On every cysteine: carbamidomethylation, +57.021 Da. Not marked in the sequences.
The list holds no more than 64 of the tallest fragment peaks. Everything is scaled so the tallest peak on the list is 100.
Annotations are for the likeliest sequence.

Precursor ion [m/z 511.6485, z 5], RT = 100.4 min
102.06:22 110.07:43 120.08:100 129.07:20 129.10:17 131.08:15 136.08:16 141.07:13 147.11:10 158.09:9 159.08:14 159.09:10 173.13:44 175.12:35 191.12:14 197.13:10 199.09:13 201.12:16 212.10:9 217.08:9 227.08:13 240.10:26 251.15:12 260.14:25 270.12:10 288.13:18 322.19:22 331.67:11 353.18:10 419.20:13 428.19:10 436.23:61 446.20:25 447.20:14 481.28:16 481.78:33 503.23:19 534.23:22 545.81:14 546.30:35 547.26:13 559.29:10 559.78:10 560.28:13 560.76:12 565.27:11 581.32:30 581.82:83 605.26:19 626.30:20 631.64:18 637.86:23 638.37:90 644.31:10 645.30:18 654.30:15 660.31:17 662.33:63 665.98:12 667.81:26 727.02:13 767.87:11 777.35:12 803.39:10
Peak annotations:
102.06	imm. E
110.07	imm. H
120.08	imm. F
131.08	internal AS-28
141.07	b2
158.09	y1-17
159.08	internal AS
173.13	internal SL-28
175.12	y1
201.12	internal SL
217.08	internal SE
251.15	internal LH
260.14	a3
270.12	b3-18
288.13	b3
322.19	y2
331.67	y5^2
419.20	y3-17
428.19	b5-18
436.23	y3
446.20	b5
547.26	y4-18
559.29	b6
560.28	b15^3
565.27	y4
631.64	b17^3
644.31	y5-18
645.30	y5-17
662.33	y5
665.98	y16^3
777.35	y6
Best hit: GT[Dehydrated]FASLSELHCDKLHVDPENFR
Chance of being right: 45%
Not ruled out: GTFAS[Dehydrated]LSELHCDKLHVDPENFR (prob. 20%); GTFASLSELHCD[Dehydrated]KLHVDPENFR (prob. 10%)
The peaks do not settle the modification site.
Measured neutral mass: 2553.206 Da

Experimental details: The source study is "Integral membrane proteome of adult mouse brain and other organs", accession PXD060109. Sample organism: Mus musculus. Label-free quantitative proteomics of integral membrane fractions from brain and other organs of adult wild-type mice, used to compare the abundance of calcium transport systems (PMCA, NCX, SERCA) across tissues. There is one run per tissue. Protease: trypsin.